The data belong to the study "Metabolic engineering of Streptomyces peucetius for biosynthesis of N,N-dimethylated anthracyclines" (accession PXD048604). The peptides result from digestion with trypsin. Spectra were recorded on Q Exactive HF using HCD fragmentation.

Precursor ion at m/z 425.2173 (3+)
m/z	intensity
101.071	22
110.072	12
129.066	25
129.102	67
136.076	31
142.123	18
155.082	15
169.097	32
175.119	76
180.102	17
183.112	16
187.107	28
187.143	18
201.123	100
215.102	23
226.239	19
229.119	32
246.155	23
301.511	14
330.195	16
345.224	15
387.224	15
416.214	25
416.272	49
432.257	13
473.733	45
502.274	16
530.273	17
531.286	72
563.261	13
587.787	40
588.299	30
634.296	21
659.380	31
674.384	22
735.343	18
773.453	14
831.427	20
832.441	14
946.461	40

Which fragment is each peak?
- 175.119: y_1
- 246.155: y_2
- 345.224: y_3
- 531.286: y_5
- 659.380: y_6
- 330.195: y_6²⁺
- 831.427: y_8
- 416.214: y_8²⁺
- 946.461: y_9
- 473.733: y_9²⁺
- 530.273: y_10²⁺
- 587.787: y_11²⁺
- 215.102: b_2
- 187.107: a_2
- 201.123: internal-DL-CO
- 229.119: internal-DL

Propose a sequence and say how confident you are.
VDLDGDKDAVAR, probability 99%